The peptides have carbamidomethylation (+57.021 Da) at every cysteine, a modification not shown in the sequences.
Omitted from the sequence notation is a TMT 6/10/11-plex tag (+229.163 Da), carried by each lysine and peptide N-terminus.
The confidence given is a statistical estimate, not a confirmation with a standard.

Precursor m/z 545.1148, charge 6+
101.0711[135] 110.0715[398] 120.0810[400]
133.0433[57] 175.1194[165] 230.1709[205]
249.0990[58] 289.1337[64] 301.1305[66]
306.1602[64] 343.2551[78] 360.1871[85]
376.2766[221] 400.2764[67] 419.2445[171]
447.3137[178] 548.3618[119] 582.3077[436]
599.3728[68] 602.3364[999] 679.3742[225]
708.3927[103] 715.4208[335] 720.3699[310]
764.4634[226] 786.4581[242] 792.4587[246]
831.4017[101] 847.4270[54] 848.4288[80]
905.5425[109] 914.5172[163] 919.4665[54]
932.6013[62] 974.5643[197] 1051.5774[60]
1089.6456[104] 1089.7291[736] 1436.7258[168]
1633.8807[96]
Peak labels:
376.2766  y1 +K
447.3137  y2 +A
548.3618  y3 +T
708.3927  y4 +C
679.3742  b5
792.4587  b6 +I
905.5425  b7 +L
974.5643  b8-H2O
764.4634  a6
101.0711  immonium Q
110.0715  immonium H
120.0810  immonium F
133.0433  immonium C(cam)
230.1709  tag ion
Shortlist:
  HTGPGILSM(ox)ANAGPNTNGSQFFICTAK (prob. 0.90)
Modified residues: oxidation on M9
Elemental formula: C136[13C]8H227N37[15N]2O43S2
Monoisotopic mass: 3264.6425 Da
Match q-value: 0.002
From protein: Peptidyl-prolyl cis-trans isomerase A (PPIA, P62937)
Protein's organism: Homo sapiens
Measured neutral mass: 3264.645 Da
Order taken from the database: H1-G5, S8-I23

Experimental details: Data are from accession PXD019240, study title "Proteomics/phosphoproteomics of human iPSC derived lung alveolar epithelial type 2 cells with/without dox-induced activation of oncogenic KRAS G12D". The sample was sourced from Homo sapiens. Sample details: strain: iPSC line with NKX2-1 GFP and SFTPC tdTomato reporters; material: iPSC-derived alveolar epithelial type 2 cells; genotype: doxycycline-inducible KRAS G12D in AAVS1; extract: whole proteome; tmt mix: doxycycline vs vehicle. Digested with trypsin. The instrument used was Q Exactive HF-X. The peak lists were processed by MaxQuant, which moves fragments of known charge to their 1+ m/z.